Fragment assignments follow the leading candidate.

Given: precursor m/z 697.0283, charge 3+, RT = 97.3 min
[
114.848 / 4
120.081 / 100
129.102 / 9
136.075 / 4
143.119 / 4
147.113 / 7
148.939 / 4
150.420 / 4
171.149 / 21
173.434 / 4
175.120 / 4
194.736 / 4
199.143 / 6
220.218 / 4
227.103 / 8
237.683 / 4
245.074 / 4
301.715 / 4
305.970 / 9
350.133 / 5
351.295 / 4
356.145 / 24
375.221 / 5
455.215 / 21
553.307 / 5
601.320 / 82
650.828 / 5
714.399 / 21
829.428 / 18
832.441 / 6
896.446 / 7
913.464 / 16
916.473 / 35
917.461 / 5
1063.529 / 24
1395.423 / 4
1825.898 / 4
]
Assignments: y1+ +K 147.113 | y3+ +EV 375.221 | y5+ +PE 601.320 | y6+ +I 714.399 | y7+ +D 829.428 | y8+ +S 916.473 | y9+ +F 1063.529 | y16++ 917.461 | b2+ +VV 199.143 | b9+ 913.464 | y1-H2O+ 129.102 | b6-NH3+ 553.307 | b9-NH3+ 896.446 | b17-H2O+ 1825.898 | a2+ 171.149 | internal PE 227.103 | internal DE 245.074 | internal FSD 350.133 | internal PEE 356.145 | internal DIPE 455.215 | imm. F 120.081
Match: VVGLNSVDELFSDIPEEVK, 0.99
PTMs: none
Formula: C93H149N21O33
Calculated monoisotopic mass: 2088.0627 Da
Matched intensity: 86%
Bonds covered: 10 of 18
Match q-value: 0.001
Observed mass: 2088.063 Da
Order not shown by the fragments: L4-E9, P15-E16, E17-V18

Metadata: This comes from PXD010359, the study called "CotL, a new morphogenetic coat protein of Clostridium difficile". The biological source of the sample is Clostridioides difficile 630. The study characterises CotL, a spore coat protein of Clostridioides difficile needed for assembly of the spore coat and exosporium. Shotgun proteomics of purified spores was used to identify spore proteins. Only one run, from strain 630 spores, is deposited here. The sample: strain: 630; material: spores; extract: total spore proteins, urea 8 M. Digestion: trypsin. The fragmentation method was HCD, and the measurements were made on Q Exactive HF.